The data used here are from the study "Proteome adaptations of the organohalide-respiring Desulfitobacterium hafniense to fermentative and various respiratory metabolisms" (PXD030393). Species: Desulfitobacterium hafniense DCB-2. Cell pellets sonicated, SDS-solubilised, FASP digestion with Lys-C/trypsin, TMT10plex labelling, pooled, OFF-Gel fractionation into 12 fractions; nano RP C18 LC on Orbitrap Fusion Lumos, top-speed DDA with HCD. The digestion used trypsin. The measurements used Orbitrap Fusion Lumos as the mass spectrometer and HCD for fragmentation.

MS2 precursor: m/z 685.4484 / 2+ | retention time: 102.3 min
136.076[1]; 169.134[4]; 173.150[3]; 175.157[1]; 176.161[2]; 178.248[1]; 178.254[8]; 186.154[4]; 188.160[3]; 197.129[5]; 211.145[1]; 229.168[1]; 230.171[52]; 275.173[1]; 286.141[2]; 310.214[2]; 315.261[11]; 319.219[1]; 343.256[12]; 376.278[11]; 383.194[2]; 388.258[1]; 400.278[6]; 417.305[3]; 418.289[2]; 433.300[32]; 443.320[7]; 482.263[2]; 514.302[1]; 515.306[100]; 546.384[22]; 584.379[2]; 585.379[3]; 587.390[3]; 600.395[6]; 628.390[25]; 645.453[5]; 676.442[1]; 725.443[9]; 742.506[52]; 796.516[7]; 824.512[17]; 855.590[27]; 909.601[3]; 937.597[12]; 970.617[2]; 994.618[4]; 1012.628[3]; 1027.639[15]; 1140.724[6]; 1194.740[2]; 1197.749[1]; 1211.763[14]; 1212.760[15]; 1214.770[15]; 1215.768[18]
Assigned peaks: 376.278 y(1) +K[+229.1629]; 433.300 y(2) +G; 546.384 y(3) +I; 645.453 y(4) +V; 742.506 y(5) +P; 855.590 y(6) +L; 970.617 y(7) +D; 1027.639 y(8) +G; 343.256 b(1) +[+229.1629]-L; 400.278 b(2) +G; 515.306 b(3) +D; 628.390 b(4) +L; 725.443 b(5) +P; 824.512 b(6) +V; 937.597 b(7) +I; 994.618 b(8) +G; 315.261 a(1); 600.395 a(4); 796.516 a(6); 909.601 a(7); 676.442 parent-18^2+; 169.134 PV-28 internal; 197.129 PV internal; 211.145 LP internal; 286.141 GDL internal; 310.214 LPV internal; 383.194 GDLP internal; 230.171 whole tag
Top hit: [+229.1629]-LGDLPVIGK[+229.1629] (confident)
Mods: a TMT 6/10/11-plex tag on the N-terminus and a TMT 6/10/11-plex tag on K9; Elemental formula: C58[13C]8H114N12[15N]2O16; Calculated mass: 1368.8746 Da; Error: +5.6 ppm; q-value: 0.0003; Protein: Inner-membrane translocator (Dhaf_2256, B8FSS6); Position in protein: 138-146; Protein's organism: Desulfitobacterium hafniense; Order not shown by the fragments: none